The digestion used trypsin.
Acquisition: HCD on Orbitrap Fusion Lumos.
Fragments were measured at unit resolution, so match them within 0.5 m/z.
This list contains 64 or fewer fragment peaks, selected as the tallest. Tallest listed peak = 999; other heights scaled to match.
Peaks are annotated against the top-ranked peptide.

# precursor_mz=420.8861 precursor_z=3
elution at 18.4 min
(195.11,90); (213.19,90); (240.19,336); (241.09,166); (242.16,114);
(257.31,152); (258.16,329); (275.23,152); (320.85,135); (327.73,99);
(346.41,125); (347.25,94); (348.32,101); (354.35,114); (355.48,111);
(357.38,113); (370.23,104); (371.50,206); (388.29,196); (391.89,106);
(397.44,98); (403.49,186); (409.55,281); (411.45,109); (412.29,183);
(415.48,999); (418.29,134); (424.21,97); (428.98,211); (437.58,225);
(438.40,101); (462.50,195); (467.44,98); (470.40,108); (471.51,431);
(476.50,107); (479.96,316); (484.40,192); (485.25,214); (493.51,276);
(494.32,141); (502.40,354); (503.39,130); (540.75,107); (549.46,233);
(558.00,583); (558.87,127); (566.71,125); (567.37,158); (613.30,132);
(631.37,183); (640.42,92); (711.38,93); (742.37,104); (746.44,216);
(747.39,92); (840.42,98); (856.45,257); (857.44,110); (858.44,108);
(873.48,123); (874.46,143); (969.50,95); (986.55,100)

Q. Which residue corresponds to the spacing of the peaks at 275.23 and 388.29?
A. The gap amounts to 113.06; the matching residue is leucine or isoleucine (L/I) at residue mass 113.08.

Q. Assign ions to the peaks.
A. y2 (275.23) | y3 (388.29) | y5 (631.37) | y6 (746.44) | y7 (874.46) | b2 (258.16) | b7 (873.48) | b8 (986.55) | b9++ (558.00) | b2-H2O (240.19) | b3-NH3 or y3-H2O (370.23) | y4 or y8++ (502.40) | y6 isotope (747.39)

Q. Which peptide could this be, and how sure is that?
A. KEEKDENIQK
Confidence: secure
Runners-up: none close

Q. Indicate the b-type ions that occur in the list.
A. b2, b7, b8 and b9.

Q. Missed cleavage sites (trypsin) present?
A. Uncut after K1 and K4; total 2.

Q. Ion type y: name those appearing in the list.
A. y2, y3, y5, y6 and y7.

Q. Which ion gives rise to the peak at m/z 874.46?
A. m/z 874.46 is identified as y7, representing the last 7 residues (KDENIQK), charge 1+.